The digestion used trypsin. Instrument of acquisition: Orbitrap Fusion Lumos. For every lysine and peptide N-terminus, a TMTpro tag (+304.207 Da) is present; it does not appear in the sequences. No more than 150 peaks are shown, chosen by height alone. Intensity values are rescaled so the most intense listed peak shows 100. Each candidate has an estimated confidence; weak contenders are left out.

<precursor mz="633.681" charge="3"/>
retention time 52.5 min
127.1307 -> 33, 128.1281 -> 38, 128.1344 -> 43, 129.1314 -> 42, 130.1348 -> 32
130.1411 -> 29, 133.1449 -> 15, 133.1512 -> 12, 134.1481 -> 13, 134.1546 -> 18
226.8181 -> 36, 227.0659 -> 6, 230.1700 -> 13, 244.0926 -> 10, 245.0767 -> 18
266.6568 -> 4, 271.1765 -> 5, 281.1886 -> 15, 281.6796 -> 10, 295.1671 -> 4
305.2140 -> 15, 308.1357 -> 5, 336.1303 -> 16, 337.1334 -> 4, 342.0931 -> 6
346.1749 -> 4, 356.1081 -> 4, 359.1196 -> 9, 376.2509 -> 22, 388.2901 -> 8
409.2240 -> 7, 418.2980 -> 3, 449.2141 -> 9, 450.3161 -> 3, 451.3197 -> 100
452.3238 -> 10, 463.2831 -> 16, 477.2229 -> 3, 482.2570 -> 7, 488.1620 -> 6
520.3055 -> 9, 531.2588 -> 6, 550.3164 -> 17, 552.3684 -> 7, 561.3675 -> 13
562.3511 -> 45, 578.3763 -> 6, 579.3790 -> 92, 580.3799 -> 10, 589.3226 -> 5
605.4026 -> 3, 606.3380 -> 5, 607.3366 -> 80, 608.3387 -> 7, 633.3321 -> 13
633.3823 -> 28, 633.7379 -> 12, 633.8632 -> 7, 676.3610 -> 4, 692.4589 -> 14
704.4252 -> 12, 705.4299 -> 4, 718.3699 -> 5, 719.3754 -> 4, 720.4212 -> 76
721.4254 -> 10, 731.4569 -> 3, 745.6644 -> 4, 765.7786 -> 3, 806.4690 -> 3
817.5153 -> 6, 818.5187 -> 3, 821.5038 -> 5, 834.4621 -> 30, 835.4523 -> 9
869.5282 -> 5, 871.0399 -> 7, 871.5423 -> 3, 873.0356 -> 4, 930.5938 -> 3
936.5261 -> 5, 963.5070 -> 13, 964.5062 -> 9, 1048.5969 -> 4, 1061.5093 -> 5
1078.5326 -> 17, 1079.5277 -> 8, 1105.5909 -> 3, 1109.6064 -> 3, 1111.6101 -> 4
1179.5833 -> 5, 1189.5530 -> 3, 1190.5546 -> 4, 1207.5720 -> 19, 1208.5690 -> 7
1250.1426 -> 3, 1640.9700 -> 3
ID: ASSGLNEDEIQK
Match probability: 99%
Elemental formula: C68[13C]14H137N17[15N]4O29
Monoisotopic mass: 1898.0242 Da
Cleavages seen: 11 of 11
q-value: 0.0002
Precursor neutral mass: 1898.021 Da
Peak identities:
127.1307  tag reporter
128.1281  tag reporter
128.1344  tag reporter
129.1314  tag reporter
130.1348  tag reporter
130.1411  tag reporter
133.1449  tag reporter
133.1512  tag reporter
134.1481  tag reporter
134.1546  tag reporter
227.0659  internal ED-H2O
244.0926  internal NE
245.0767  internal ED
281.6796  y(2)-NH3^2
305.2140  cleaved tag
359.1196  internal NED
376.2509  b(1)
451.3197  y(1)
452.3238  y(1) M+1
463.2831  b(2)
488.1620  internal NEDE
550.3164  b(3)
561.3675  y(2)-H2O
562.3511  y(2)-NH3
579.3790  y(2)
580.3799  y(2) M+1
589.3226  b(4)-H2O
607.3366  b(4)
608.3387  b(4) M+1
692.4589  y(3)
720.4212  b(5)
721.4254  b(5) M+1
806.4690  a(6)
821.5038  y(4)
834.4621  b(6)
936.5261  y(5)
963.5070  b(7)
964.5062  b(7) M+1
1061.5093  b(8)-NH3
1078.5326  b(8)
1079.5277  b(8) M+1
1179.5833  a(9)
1190.5546  b(9)-NH3
1207.5720  b(9)
1208.5690  b(9) M+1